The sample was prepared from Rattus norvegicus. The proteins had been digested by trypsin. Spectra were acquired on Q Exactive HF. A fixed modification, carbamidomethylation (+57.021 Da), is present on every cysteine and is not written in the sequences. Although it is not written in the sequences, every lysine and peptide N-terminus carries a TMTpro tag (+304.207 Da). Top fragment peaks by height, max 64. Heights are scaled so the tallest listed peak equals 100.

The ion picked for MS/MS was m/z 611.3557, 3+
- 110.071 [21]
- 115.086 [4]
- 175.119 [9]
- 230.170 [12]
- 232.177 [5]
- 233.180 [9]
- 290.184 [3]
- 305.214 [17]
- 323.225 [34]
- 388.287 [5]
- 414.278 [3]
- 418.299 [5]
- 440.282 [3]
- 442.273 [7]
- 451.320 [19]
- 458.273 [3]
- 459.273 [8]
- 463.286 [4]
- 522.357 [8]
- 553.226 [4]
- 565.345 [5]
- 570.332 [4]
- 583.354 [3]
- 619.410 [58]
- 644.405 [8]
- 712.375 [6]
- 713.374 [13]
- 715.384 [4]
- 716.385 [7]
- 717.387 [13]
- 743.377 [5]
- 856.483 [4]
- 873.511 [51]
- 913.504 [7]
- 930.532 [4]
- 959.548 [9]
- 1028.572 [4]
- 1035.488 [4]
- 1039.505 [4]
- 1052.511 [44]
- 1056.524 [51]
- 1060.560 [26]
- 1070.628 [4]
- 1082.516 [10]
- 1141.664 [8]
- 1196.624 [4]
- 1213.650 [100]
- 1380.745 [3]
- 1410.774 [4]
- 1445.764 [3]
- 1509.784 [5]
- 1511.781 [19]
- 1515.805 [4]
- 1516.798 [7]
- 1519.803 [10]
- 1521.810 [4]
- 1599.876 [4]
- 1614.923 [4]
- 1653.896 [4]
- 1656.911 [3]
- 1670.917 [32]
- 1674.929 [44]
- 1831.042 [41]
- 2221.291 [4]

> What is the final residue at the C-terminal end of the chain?
Lysine, K.

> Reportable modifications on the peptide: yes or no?
Modifications to report: none.

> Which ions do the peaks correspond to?
451.32 → y1 +K
522.36 → y2 +A
619.41 → y3 +P
959.55 → y7
418.30 → b1 +L
873.51 → b5
930.53 → b6 +G
1213.65 → b9 +PAD
644.41 → b3-17
856.48 → b5-17
913.50 → b6-17
1196.62 → b9-17
553.23 → int PDGPAD
305.21 → whole tag

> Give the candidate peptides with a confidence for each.
LSRPDGPADPAK
Certainty: firm

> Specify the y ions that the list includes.
y1, y2, y3 and y7.

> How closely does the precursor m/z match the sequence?
A theoretical m/z of 611.3556 puts the error at +0.2 ppm.